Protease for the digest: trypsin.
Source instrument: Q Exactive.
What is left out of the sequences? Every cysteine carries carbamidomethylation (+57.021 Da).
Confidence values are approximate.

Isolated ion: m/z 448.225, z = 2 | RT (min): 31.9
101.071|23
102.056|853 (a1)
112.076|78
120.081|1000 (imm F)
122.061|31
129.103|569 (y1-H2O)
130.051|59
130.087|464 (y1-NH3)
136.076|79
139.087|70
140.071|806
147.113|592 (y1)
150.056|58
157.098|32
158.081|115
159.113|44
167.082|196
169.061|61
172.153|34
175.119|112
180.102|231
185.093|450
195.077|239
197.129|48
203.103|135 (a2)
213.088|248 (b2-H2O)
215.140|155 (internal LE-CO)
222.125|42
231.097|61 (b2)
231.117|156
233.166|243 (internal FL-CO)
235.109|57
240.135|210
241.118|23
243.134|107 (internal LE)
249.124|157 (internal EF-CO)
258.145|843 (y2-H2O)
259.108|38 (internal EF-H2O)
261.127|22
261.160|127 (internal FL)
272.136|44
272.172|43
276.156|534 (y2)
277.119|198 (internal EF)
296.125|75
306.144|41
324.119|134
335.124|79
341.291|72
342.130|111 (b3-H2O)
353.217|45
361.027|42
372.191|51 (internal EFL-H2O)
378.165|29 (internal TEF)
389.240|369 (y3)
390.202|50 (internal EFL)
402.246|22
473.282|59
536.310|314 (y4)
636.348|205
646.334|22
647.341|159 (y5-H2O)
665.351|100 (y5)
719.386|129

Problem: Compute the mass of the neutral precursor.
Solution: 894.435 Da, obtained as 2 × (m/z − 1.00728).

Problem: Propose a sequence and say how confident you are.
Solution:
1) ETEFLEK	0.99

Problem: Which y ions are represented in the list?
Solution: y1, y2, y3, y4 and y5.